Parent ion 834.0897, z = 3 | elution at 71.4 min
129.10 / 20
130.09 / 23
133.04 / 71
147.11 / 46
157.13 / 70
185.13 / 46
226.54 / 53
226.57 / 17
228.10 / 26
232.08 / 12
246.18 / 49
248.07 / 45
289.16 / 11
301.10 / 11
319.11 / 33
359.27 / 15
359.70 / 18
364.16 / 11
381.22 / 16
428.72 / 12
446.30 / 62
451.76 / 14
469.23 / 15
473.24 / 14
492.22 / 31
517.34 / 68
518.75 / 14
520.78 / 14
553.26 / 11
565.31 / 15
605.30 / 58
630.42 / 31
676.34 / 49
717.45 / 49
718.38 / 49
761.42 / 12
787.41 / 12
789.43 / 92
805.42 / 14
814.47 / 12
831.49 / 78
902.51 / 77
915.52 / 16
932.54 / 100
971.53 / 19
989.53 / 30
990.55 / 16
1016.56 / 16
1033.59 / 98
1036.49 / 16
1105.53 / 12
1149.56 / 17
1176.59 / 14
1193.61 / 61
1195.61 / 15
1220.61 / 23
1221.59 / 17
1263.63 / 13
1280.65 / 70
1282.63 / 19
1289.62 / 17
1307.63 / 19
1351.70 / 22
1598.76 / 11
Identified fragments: 147.11 = y_1+, 246.18 = y_2+, 359.27 = y_3+, 446.30 = y_4+, 517.34 = y_5+, 630.42 = y_6+, 717.45 = y_7+, 831.49 = y_8+, 932.54 = y_9+, 1033.59 = y_10+, 1193.61 = y_11+, 1280.65 = y_12+, 1351.70 = y_13+, 1598.76 = y_15+, 185.13 = b_2+, 676.34 = b_6+, 789.43 = b_7+, 902.51 = b_8+, 451.76 = b_8++, 989.53 = b_9+, 1149.56 = b_10+, 1220.61 = b_11+, 1307.63 = b_12+, 129.10 = y_1-H2O+, 130.09 = y_1-NH3+, 814.47 = y_8-NH3+, 915.52 = y_9-NH3+, 1016.56 = y_10-NH3+, 1176.59 = y_11-NH3+, 1263.63 = y_12-NH3+, 971.53 = b_9-H2O+, 1289.62 = b_12-H2O+, 157.13 = a_2+, 232.08 = internal C[+57.0215]A, 248.07 = internal SC[+57.0215], 301.10 = internal SC[+57.0215]A-H2O, 319.11 = internal SC[+57.0215]A, 364.16 = internal PEH, 492.22 = internal PEHQ, 605.30 = internal PEHQI, 133.04 = C(cam) immonium
Possible sequences:
#1 LAPEHQIISC[+57.0215]ASC[+57.0215]TTNSIASIVK (high, 99%)
PTMs: carbamidomethylation on C10 and carbamidomethylation on C13
Theoretical neutral mass: 2499.2461 Da
Error: +0.4 ppm
Explained intensity: 80%
Bonds covered: 18 of 22
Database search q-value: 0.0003
Protein: Glyceraldehyde-3-phosphate dehydrogenase (SAMN02745226_01588, A0A1M7T5U4)
Organism: Fervidobacterium gondwanense
Observed mass: 2499.247 Da
Stretches of unproven order: L1-A2, P3-Q6

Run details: The sample is from Fervidobacterium gondwanense DSM 13020. Sample conditions: strain: DSM 13020; genome: CP126501. Digested with trypsin. MS/MS acquired on Orbitrap Exploris 480.